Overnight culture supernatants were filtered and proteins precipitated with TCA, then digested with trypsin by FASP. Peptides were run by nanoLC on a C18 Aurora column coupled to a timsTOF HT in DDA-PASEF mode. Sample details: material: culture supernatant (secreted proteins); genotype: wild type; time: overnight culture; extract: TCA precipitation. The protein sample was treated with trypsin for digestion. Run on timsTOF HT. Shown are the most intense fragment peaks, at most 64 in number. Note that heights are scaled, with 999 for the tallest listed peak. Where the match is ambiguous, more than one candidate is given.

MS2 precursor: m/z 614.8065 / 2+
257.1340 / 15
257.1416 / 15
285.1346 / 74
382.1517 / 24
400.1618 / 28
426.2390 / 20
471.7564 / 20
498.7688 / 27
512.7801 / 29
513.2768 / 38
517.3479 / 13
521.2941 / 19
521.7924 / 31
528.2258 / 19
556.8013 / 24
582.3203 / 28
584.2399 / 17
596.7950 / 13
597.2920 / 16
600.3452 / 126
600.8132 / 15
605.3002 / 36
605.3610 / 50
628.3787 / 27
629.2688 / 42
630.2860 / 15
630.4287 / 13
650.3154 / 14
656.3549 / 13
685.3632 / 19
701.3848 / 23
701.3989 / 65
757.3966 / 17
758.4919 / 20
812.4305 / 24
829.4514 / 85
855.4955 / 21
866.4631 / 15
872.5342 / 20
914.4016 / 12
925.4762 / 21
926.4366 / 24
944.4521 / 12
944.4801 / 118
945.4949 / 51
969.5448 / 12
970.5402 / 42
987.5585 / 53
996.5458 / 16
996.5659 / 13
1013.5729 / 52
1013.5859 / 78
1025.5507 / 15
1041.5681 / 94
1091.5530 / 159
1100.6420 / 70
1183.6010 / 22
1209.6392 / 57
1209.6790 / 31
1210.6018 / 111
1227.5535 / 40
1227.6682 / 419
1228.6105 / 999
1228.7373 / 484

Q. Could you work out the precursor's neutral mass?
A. 1227.598 Da, found by subtracting 1.00728 from the m/z and multiplying the difference by 2.

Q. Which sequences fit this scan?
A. HFDQTPSIGAR [0.99]

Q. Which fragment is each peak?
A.
| m/z | ion |
|---|---|
| 1228.6105 | precursor |
| 1091.5530 | y_10 |
| 600.3452 | y_6 |
| 944.4801 | y_9 |
| 829.4514 | y_8 |
| 285.1346 | b_2 |
| 701.3989 | y_7 |
| 629.2688 | b_5 |
| 400.1618 | b_3 |
| 812.4305 | y_8-NH3 |
| 382.1517 | b_3-H2O |
| 926.4366 | b_8 |
| 528.2258 | b_4 |
| 257.1416 | a_2 |

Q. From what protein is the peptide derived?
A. T9SS C-terminal target domain-containing protein (D1632_00665, A0A3M7LE75), residues 505 to 515; it is shared, with other genes numbering 1.